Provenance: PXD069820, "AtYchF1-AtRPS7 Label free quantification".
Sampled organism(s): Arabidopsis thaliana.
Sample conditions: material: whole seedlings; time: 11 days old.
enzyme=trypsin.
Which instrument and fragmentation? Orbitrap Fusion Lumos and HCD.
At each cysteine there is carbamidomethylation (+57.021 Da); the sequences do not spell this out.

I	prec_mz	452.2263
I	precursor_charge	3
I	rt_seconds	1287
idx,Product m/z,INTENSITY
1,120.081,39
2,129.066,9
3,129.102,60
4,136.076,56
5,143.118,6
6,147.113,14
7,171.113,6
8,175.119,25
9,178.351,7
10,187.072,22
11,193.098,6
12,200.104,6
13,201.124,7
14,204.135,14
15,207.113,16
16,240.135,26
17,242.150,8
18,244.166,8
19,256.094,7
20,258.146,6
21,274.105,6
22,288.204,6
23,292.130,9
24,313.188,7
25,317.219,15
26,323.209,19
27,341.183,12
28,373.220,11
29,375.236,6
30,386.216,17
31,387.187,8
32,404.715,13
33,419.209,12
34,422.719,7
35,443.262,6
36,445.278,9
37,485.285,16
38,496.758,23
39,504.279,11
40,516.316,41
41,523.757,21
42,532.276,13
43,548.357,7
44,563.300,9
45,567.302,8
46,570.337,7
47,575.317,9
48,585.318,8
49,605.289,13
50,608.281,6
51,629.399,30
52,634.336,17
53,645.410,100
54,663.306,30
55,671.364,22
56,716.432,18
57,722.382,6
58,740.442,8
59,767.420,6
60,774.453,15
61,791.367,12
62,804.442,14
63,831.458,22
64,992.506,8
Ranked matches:
1. AGYAPSHWVGPGR | very high
Molecular formula: C62H87N19O16
Calculated monoisotopic mass: 1353.6578 Da
Mass error: -0.6 ppm
Explained intensity: 22%
Bonds covered: 8 of 12
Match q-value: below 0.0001
Neutral mass: 1353.657 Da
Stretches of unproven order: A1-G2, P5-S6, G10-G12
Peak identities: 129.066 (b2) | 136.076 (immonium Y) | 175.119 (y1) | 292.130 (b3) | 386.216 (y4) | 404.715 (y7(2+)) | 485.285 (y5) | 496.758 (y9(2+)) | 532.276 (y10(2+)) | 605.289 (y11-NH3(2+)) | 671.364 (y6) | 992.506 (y9)